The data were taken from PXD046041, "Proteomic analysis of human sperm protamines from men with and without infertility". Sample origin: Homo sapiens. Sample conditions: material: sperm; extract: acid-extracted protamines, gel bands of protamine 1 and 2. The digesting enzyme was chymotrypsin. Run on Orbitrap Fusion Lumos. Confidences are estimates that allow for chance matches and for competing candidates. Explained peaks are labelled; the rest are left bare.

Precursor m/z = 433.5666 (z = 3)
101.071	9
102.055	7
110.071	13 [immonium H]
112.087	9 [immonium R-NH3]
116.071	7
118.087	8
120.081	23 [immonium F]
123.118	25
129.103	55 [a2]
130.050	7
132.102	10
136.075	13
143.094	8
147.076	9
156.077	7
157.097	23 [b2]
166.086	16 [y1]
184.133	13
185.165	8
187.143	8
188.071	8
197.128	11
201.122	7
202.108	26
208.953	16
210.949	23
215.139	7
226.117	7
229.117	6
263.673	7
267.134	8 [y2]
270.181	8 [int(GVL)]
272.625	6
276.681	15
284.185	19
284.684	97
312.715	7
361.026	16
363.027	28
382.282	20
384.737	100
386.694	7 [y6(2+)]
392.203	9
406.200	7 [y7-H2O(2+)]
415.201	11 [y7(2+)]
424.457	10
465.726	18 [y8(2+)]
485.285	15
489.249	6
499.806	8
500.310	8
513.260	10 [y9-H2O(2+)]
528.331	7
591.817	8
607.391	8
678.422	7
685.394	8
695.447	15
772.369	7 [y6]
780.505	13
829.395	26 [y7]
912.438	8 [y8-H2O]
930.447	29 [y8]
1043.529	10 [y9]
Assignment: VGVLTGPDRHTF [firm, 99%]
Modifications: none | Formula: C58H91N17O17 | Monoisotopic mass: 1297.6779 Da | Precursor error: +0.1 ppm | Intensity explained: 29% | Protein: Profilin-3 (PFN3, P60673) | Specificity: one end was not made by the enzyme | Order not fixed by the main ion series: V1-G2, P7-H10